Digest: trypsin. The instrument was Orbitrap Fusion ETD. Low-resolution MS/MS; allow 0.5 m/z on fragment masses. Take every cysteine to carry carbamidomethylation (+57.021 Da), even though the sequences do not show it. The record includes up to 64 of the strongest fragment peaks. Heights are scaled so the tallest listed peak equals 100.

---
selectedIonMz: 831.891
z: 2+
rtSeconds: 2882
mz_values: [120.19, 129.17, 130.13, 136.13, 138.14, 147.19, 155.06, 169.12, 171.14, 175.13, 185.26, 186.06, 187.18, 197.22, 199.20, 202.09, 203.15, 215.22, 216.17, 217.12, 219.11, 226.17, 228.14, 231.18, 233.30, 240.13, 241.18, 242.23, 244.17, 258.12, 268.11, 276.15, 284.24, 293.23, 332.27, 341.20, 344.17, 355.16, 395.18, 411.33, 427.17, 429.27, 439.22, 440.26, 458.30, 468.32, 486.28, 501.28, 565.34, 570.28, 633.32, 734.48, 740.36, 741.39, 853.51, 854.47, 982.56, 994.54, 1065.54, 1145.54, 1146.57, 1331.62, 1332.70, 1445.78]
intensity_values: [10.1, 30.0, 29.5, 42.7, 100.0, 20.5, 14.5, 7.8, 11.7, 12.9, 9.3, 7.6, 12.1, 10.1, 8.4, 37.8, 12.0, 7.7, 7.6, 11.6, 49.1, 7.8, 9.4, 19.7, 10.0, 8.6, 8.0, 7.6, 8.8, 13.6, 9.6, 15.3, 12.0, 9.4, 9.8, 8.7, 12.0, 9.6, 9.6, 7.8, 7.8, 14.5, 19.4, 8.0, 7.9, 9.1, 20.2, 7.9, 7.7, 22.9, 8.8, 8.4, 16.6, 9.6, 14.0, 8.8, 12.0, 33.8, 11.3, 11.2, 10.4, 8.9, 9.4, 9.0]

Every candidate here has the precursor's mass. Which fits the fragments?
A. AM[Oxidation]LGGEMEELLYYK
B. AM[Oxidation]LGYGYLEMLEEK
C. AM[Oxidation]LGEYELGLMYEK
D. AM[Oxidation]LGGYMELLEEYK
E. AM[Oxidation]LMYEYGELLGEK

AM[Oxidation]LGEYELGLMYEK, labeled C. Counting the matched b and y ions gives 4 for A, 6 for B, 12 for C, 7 for D and 5 for E.

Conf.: 0.99
Peak annotations:
* 219.11 = b2
* 136.13 = Y immonium
* 202.09 = b2-NH3
* 129.17 = y1-H2O
* 570.28 = y4
* 147.19 = y1
* 439.22 = y3
* 740.36 = y6
* 276.15 = y2
* 853.51 = y7
* 258.12 = y2-H2O
* 982.56 = y8
* 1065.54 = a10
* 1145.54 = y9
* 332.27 = b3
* 741.39 = y6 13C
* 1332.70 = y11 13C
* 1331.62 = y11
* 854.47 = y7 13C
* 440.26 = y3 13C
* 501.28 = b5-NH3
* 427.17 = y7 2+